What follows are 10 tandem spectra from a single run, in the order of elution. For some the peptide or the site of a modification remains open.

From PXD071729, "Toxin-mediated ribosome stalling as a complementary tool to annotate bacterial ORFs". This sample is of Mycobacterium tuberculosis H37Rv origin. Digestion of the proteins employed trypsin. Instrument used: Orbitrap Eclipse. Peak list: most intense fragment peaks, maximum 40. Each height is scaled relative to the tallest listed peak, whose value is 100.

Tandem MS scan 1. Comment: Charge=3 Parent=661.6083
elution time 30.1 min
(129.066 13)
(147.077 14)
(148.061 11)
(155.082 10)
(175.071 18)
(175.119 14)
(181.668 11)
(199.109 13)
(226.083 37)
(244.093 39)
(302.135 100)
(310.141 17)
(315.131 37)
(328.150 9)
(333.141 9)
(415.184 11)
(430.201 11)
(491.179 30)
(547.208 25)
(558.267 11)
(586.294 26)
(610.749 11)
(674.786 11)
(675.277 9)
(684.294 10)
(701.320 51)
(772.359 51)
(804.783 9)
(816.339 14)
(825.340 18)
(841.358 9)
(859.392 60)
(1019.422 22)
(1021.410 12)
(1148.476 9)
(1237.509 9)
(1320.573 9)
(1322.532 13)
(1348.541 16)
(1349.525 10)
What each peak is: 148.061 (y1 +E), 302.135 (y3 +PG), 586.294 (y5 +RQ), 701.320 (y6 +D), 772.359 (y7 +A), 859.392 (y8 +S), 1019.422 (y9 +C[Carbamidomethyl]), 1148.476 (y10 +E), 1322.532 (y12 +SS), 825.340 (y15^2+ +PTE), 175.071 (b2 +SS), 333.141 (b4 +SA), 684.294 (y6-NH3), 244.093 (b3-H2O), 315.131 (b4-H2O), 816.339 (b9-H2O), 147.077 (a2), 155.082 (PG internal), 199.109 (PT internal), 310.141 (PTE-H2O internal), 328.150 (PTE internal), 415.184 (PTES internal)
Best match: SSSAPTESSEC[Carbamidomethyl]SADRQPGE selected as M+1 [secure]
Chemical formula: C75H120N24O37S; Intensity explained: 68%; Bond coverage: 11 of 18; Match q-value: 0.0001; Protein match: Conserved protein (Rv1978, O53979)

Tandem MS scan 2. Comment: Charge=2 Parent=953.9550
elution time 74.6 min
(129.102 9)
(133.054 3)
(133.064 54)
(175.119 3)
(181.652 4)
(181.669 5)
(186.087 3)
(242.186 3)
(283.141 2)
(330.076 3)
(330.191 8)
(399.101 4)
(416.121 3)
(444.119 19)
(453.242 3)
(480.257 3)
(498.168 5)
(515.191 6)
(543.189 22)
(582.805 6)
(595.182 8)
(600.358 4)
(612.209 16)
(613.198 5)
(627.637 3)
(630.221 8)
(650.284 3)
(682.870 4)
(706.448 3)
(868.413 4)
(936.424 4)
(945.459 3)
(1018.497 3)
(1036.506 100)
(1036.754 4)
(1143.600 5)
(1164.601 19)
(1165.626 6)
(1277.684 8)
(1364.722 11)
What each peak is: 175.119 (y1 +R), 480.257 (y4 +FGT), 868.413 (y8), 1036.506 (y10 +PA), 1164.601 (y11 +K), 582.805 (y11^2+), 1277.684 (y12 +L), 1364.722 (y13 +S), 682.870 (y13^2+), 330.076 (b3 +C[Pyro-carbamidomethyl]DA), 444.119 (b4 +N), 543.189 (b5 +V), 630.221 (b6 +S), 1018.497 (y10-H2O), 612.209 (b6-H2O), 613.198 (b6-NH3), 416.121 (a4), 515.191 (a5), 186.087 (AN internal), 242.186 (LK internal)
Best match: C[Pyro-carbamidomethyl]DANVSLKPAGTTEFGTR [favoured]

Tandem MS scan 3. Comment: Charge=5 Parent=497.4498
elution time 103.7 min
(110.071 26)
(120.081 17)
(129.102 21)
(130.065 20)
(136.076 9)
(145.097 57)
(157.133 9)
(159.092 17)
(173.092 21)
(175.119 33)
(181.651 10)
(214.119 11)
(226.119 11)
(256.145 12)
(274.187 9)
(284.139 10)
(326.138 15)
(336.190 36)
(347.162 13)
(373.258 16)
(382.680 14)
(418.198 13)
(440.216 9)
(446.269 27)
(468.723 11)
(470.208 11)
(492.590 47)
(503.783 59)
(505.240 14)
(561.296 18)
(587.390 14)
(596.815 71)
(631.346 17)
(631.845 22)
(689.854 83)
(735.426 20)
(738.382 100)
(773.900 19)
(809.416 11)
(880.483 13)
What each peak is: 175.119 (y1 +R), 274.187 (y2 +V), 373.258 (y3 +V), 735.426 (y7), 446.269 (y8^2+ +R), 503.783 (y9^2+ +D), 336.190 (y9^3+), 561.296 (y10^2+ +D), 596.815 (y11^2+ +A), 689.854 (y12^2+ +W), 738.382 (y13^2+ +P), 492.590 (y13^3+), 773.900 (y14^2+ +A), 809.416 (y15^2+ +A), 440.216 (y20^5+), 173.092 (b2 +TA), 468.723 (b9^2+), 145.097 (a2), 226.119 (PGA internal), 256.145 (PW-CO internal), 284.139 (PW internal), 470.208 (PWAD internal), 110.071 (immonium H), 159.092 (immonium W)
Best match: TAITHGM[Oxidation]HAAPWADDRPGAHVVR selected as M+1 [secure]
Chemical formula: C107H164N36O31S; Intensity explained: 76%; Bond coverage: 14 of 22; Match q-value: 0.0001; Protein match: Probable acyl-CoA dehydrogenase FadE8 (fadE8, I6X9J0)

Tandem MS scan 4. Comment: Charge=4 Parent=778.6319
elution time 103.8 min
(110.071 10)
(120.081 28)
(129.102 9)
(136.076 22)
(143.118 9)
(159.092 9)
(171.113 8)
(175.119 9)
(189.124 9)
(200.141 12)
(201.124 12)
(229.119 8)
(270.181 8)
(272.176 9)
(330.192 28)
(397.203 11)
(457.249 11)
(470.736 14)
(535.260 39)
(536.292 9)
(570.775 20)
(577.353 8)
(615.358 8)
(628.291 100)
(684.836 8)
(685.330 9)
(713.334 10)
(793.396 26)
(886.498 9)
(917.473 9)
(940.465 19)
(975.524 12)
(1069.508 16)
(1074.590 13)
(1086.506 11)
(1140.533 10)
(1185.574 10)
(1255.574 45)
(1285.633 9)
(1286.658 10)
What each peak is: 1086.506 (y10), 1185.574 (y11 +V), 129.102 (y1-H2O), 272.176 (a2), 110.071 (immonium H), 136.076 (immonium Y), 159.092 (immonium W)
Best match: WLVNGHETTVYPGSDAVVVTATEHAEAEK selected as M+1 [uncertain] or WLVN[Deamidated]GHETTVYPGSDAVVVTATEHAEAEK [outside chance]
The extra dalton could be deamidation or an isotope peak.

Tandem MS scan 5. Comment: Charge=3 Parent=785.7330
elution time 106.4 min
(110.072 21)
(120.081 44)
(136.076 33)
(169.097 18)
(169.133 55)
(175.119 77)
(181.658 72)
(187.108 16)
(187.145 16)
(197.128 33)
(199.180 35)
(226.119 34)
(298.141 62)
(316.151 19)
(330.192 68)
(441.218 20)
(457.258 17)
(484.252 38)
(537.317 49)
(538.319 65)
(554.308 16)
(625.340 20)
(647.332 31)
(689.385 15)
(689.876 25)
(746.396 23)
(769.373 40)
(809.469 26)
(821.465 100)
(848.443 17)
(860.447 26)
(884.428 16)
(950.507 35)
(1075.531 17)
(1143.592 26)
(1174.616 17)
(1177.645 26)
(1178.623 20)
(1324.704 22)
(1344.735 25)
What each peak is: 175.119 (y1 +R), 441.218 (y3 +HE), 554.308 (y4 +L), 625.340 (y5 +A), 821.465 (y7 +PV), 950.507 (y8 +E), 1177.645 (y11 +GGI), 1324.704 (y12 +F), 197.128 (b2 +PV), 884.428 (b9), 169.133 (a2), 226.119 (PAG internal), 110.072 (immonium H), 120.081 (immonium F)
Best match: PVPAGDTM[Oxidation]VFFGGIEPVALHER [probable]
Chemical formula: C107H163N27O31S; Precursor mass error: +1.8 ppm; Intensity explained: 39%; Bond coverage: 10 of 21; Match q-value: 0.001; Protein match: Uncharacterized protein (Rv0613c, I6Y897)

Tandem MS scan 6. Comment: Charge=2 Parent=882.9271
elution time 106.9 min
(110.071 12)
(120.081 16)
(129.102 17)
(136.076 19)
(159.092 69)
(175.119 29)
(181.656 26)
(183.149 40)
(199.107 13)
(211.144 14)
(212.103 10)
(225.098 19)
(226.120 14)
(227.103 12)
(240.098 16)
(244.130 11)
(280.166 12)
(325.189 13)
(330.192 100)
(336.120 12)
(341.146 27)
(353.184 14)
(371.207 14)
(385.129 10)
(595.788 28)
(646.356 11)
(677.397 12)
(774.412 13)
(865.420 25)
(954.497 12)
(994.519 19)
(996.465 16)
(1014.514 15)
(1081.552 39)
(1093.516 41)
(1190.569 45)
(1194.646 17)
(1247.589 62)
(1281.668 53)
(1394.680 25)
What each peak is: 175.119 (y1 +R), 865.420 (y9), 996.465 (y10 +M), 1093.516 (y11 +P), 1190.569 (y12 +P), 595.788 (y12^2+), 1247.589 (y13 +G), 371.207 (b3 +LAW), 226.120 (ATA-H2O internal), 244.130 (ATA internal), 120.081 (immonium F), 159.092 (immonium W)
Best match: LAWFGPPMSAASMATAR [probable]
Chemical formula: C79H121N21O21S2; Precursor mass error: -5.1 ppm; Intensity explained: 38%; Bond coverage: 7 of 16; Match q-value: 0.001; Protein match: Uncharacterized protein Rv0036c (Rv0036c, P9WM91)

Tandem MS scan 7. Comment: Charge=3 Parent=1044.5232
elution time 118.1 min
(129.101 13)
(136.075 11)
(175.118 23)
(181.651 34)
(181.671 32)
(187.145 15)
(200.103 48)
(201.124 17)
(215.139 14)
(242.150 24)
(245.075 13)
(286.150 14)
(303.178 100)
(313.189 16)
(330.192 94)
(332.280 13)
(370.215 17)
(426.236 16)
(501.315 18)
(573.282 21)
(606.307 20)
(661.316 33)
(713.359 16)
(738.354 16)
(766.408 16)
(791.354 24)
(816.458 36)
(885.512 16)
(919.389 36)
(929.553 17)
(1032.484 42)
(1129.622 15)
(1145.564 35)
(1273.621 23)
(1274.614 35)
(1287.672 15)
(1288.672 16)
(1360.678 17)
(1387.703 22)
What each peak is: 175.118 (y1 +R), 303.178 (y2 +Q), 661.316 (y5 +GWD), 919.389 (y7 +EE), 1032.484 (y8 +L), 1145.564 (y9 +L), 573.282 (y9^2+), 1273.621 (y10 +Q), 215.139 (b2 +TL), 1287.672 (b14), 286.150 (y2-NH3), 187.145 (a2), 200.103 (AGA internal), 242.150 (GAL internal), 313.189 (AQI internal), 1274.614 (y10 iso1), 1288.672 (b14 iso1)
Best match: TLAM[Oxidation]SAIVGGALGEEAGAQIQLLEEGWDQR selected as M+2 [favoured] or TLAM[Oxidation]SAIVGGALGEEAGAQIQ[Deamidated]LLEEGWDQR selected as M+1 [outside chance]
The extra dalton could be deamidation or an isotope peak.
Protein match: Enoyl-[acyl-carrier-protein] reductase [NADH] (inhA, P9WGR1)

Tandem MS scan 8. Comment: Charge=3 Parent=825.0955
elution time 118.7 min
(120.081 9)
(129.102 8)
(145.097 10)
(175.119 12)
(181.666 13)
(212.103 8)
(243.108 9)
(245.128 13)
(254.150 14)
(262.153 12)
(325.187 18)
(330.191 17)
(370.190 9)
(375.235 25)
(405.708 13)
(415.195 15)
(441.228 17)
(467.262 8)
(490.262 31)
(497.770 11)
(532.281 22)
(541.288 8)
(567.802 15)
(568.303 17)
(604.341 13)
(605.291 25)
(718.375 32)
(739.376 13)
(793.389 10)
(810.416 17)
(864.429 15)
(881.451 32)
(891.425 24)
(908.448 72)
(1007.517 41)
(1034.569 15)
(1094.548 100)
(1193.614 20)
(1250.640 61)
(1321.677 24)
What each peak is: 175.119 (y1 +R), 262.153 (y2 +S), 375.235 (y3 +L), 490.262 (y4 +D), 605.291 (y5 +D), 718.375 (y6 +L), 908.448 (y7 +W[Trp->Kynurenin]), 1007.517 (y8 +V), 1094.548 (y9 +S), 1193.614 (y10 +V), 1250.640 (y11 +G), 1321.677 (y12 +A), 415.195 (b4), 739.376 (b7 +PNL), 810.416 (b8 +A), 881.451 (b9 +A), 245.128 (y2-NH3), 891.425 (y7-NH3), 793.389 (b8-NH3), 864.429 (b9-NH3), 145.097 (a2), 212.103 (NP internal), 243.108 (QN internal), 325.187 (PNL internal), 467.262 (PNLAA internal)
Best match: TAQNPNLAALSAAGVSVW[Trp->Kynurenin]LDDLSR [probable]
Chemical formula: C106H173N31O37; Precursor mass error: +1.5 ppm; Intensity explained: 76%; Bond coverage: 16 of 23; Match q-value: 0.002; Protein match: Transaldolase (tal, P9WG33)

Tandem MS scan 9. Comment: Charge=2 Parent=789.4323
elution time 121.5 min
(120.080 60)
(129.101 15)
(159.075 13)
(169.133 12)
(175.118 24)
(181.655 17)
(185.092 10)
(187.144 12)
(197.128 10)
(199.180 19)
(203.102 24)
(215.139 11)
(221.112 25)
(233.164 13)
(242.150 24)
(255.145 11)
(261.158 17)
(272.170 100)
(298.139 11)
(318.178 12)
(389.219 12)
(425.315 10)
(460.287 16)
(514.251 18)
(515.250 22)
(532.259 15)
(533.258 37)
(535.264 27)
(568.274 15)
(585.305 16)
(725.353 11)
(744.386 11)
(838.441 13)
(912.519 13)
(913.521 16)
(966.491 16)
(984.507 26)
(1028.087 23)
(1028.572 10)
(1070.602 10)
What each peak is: 221.112 (y2 +TT), 159.075 (b2 +SA), 585.305 (b6), 984.507 (b11), 203.102 (y2-H2O), 568.274 (b6-NH3), 725.353 (b8-H2O), 838.441 (b9-H2O), 966.491 (b11-H2O), 242.150 (IAG internal), 389.219 (AGLF internal), 120.080 (immonium F)
Best match: SALQNAASIAGLFLTT [probable]
Chemical formula: C70H116N18O23; Precursor mass error: +2.5 ppm; Intensity explained: 33%; Bond coverage: 4 of 15; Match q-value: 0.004; Protein match: Chaperonin GroEL 2 (groEL2, P9WPE7)

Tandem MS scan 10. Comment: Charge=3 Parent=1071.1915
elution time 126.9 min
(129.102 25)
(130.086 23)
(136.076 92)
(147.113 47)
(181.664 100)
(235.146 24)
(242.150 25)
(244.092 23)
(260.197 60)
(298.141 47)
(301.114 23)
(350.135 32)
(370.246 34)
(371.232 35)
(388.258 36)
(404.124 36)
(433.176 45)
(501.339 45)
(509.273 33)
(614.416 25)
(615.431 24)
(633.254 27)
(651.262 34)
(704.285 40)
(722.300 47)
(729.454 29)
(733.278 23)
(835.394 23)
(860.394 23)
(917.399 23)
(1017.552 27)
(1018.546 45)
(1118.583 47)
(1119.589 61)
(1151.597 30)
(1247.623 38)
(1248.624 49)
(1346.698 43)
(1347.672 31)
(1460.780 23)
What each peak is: 147.113 (y1 +K), 260.197 (y2 +L), 388.258 (y3 +Q), 501.339 (y4 +L), 614.416 (y5 +L), 729.454 (y6 +D), 1017.552 (y8 +C[Carbamidomethyl]Q), 509.273 (y8^2+), 1118.583 (y9 +T), 1247.623 (y10 +E), 1346.698 (y11 +V), 350.135 (b3 +DAY), 651.262 (b6 +TEA), 722.300 (b7 +A), 835.394 (b8 +L), 129.102 (y1-H2O), 130.086 (y1-NH3), 370.246 (y3-H2O), 371.232 (y3-NH3), 433.176 (b4-H2O), 633.254 (b6-H2O), 704.285 (b7-H2O), 242.150 (LQ internal), 244.092 (QD internal), 301.114 (DGGA internal), 404.124 (C[Carbamidomethyl]QD internal), 136.076 (immonium Y), 1119.589 (y9 iso1), 1248.624 (y10 iso1)
Best match: DAYTEAALGM[Oxidation]LDGGADAILVETC[Carbamidomethyl]QDLLQLK selected as M+1 [probable]
Chemical formula: C137H224N34O50S2; Intensity explained: 74%; Bond coverage: 14 of 29; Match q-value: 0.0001; Protein match: Methionine synthase (metH, O33259)